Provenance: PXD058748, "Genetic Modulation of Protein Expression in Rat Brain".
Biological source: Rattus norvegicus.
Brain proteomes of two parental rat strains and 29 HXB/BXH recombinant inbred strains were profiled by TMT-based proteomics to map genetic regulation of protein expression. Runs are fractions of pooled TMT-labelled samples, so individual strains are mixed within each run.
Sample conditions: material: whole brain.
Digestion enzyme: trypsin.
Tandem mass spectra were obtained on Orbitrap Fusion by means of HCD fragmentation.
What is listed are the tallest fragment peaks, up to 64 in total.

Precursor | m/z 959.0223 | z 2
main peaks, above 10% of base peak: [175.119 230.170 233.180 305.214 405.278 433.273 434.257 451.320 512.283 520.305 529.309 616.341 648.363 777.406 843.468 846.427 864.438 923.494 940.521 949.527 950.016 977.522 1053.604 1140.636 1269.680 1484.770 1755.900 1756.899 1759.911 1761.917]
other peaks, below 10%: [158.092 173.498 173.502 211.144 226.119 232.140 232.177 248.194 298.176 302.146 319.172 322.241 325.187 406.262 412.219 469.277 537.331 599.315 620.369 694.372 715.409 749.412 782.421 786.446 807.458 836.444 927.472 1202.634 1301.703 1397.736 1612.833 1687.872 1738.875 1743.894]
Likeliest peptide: [TMTpro]-QSQESLPGAVSPLSGR
Confidence: very strong, 99%
Elemental formula: C75[13C]7H138N22[15N]2O28
Monoisotopic mass: 1916.0288 Da
Mass error: +0.7 ppm
Share of listed intensity explained: 71%
Cleavages seen: 14 of 15
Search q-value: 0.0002
Species: Rattus norvegicus
Precursor neutral mass: 1916.030 Da
Assigned peaks: 158.092 -> y1-NH3 | 175.119 -> y1 | 211.144 -> internal LP | 226.119 -> internal PGA | 232.140 -> y2 | 298.176 -> internal SLP | 302.146 -> y3-NH3 | 305.214 -> cleaved tag | 319.172 -> y3 | 325.187 -> internal PGAV | 405.278 -> a1 | 412.219 -> internal PGAVS | 433.273 -> b1 | 512.283 -> y5-NH3 | 520.305 -> b2 | 529.309 -> y5 | 599.315 -> y6-NH3 | 616.341 -> y6 | 620.369 -> a3 | 648.363 -> b3 | 715.409 -> y7 | 749.412 -> a4 | 777.406 -> b4 | 786.446 -> y8 | 836.444 -> a5 | 843.468 -> y9 | 846.427 -> b5-H2O | 864.438 -> b5 | 923.494 -> y10-NH3 | 940.521 -> y10 | 949.527 -> a6 | 950.016 -> precursor-H2O++ | 977.522 -> b6 | 1053.604 -> y11 | 1140.636 -> y12 | 1202.634 -> b9 | 1269.680 -> y13 | 1301.703 -> b10 | 1397.736 -> y14 | 1484.770 -> y15